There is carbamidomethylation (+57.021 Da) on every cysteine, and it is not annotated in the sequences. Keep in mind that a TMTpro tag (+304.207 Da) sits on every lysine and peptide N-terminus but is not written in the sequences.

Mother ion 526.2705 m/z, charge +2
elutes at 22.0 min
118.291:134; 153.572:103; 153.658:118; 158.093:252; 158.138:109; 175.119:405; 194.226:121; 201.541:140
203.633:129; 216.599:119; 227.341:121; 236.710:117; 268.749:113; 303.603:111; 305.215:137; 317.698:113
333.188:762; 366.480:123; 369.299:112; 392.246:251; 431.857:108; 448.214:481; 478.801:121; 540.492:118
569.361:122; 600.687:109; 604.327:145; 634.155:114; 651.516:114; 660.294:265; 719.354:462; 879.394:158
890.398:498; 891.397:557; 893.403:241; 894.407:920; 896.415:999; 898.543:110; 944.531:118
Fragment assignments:
- y(1), 175.119
- y(3), 333.188
- y(4), 448.214
- y(6), 660.294
- b(1), 392.246
- b(3), 604.327
- b(4), 719.354
- y(1)-NH3, 158.093
- tag ion, 305.215
Assignment: SPDDASR
Confidence: 0.90
Modified residues: only the fixed ones | Molecular formula: C36[13C]7H71N11[15N]2O17 | Residues whose order the peaks leave open: P2-D3, A5-S6

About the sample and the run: Sample: Rattus norvegicus. Sample details: material: hippocampus; time: young adult (8 weeks old at start); tmt mix: ethanol gavage and water gavage rats; fraction: 6. The digesting enzyme was trypsin. Instrument of acquisition: Q Exactive HF.